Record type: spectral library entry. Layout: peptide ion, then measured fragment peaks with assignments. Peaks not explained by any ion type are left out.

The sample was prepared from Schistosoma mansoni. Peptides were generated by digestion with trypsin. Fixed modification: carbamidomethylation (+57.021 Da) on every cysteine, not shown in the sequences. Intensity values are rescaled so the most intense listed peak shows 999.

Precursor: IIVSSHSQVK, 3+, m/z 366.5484
84.045 30 imm(Q-NH3)
84.081 207 imm(K-NH3)
86.097 999 imm(L/I)
110.071 169 imm(H)
129.102 147 y1-H2O
130.086 121 y1-NH3
147.113 232 y1
159.113 30 int VS-CO
185.165 117 int IV-CO
187.108 11 int VS
199.181 129 a2
207.088 15 int SH-H2O
213.160 13 int IV
216.098 13 int SQ
225.099 31 int SH
246.181 49 y2
461.272 64 y4
598.332 54 y5
685.362 64 y6
772.393 195 y7
871.460 16 y8
Probability correct: 0.99

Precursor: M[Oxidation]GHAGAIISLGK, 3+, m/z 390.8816
84.081 129 imm(K-NH3)
86.097 999 imm(L/I)
101.108 14 imm(K)
110.072 67 imm(H)
129.102 140 y1-H2O
130.087 51 y1-NH3
147.113 86 y1
173.129 75 int IS-CO
186.124 63 y2-H2O
187.108 23 y2-NH3
195.088 10 int GH
201.123 40 int IS
204.134 288 y2
278.126 27 b3-CH4SO
317.218 95 y3
337.163 10 int HAGA
342.125 28 b3
404.250 338 y4
406.186 30 b5-CH4SO
413.162 24 b4
470.182 37 b5
477.221 170 b6-CH4SO
513.224 66 a6
517.335 177 y5
541.219 250 b6
590.306 72 b7-CH4SO
626.311 39 a7
654.302 129 b7
Probability correct: 0.99

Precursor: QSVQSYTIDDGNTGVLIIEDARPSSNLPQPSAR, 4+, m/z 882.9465
258.145 21 int TGV
297.156 58 b3-H2O
298.140 38 b3-NH3
315.166 95 b3
402.126 24 int DDGN
413.214 49 y4-NH3
425.214 42 b4-H2O
426.198 70 b4-NH3
430.241 106 y4
443.225 63 b4
512.248 31 b5-H2O
513.229 41 b5-NH3
530.256 30 b5
638.325 23 y6-NH3
655.353 329 y6
675.309 58 b6-H2O
693.318 59 b6
768.436 27 y7
776.356 82 b7-H2O
794.369 57 b7
889.443 65 b8-H2O
907.450 44 b8
1004.466 26 b9-H2O
1056.538 27 y10
1153.598 277 y11
1188.120 37 y23-NH3²⁺
1380.729 661 y13
1391.605 28 b13-H2O
1448.626 55 b14-H2O
1495.760 149 y14
1565.702 24 b15
1624.801 291 y15
1737.888 762 y16
1850.970 681 y17
1964.055 999 y18
2063.128 135 y19
2120.146 597 y20
2221.191 178 y21
2335.241 54 y22
2604.279 83 y25-H2O
2622.305 109 y25
Probability correct: 0.99

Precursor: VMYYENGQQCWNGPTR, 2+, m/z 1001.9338
175.119 242 y1
203.121 484 a2
231.116 687 b2
265.119 30 int YE-CO
267.117 91 int MY-CO
293.113 146 int YE
295.112 114 int MY
299.139 396 int YY-CO
327.135 157 int YY
373.220 123 y3
394.179 207 b3
413.214 34 y4-NH3
430.241 561 y4
456.178 96 int YYE
464.178 33 int YENG
527.259 48 y5-NH3
544.283 403 y5
587.216 68 int MYYE
730.361 370 y6
890.395 534 y7
1018.456 539 y8
1146.511 217 y9
1203.534 846 y10
1300.552 305 y11-NH3
1317.571 566 y11
1428.599 133 y12-H2O
1429.602 140 y12-NH3
1446.613 999 y12
1609.682 512 y13
1772.738 188 y14
Probability correct: 0.99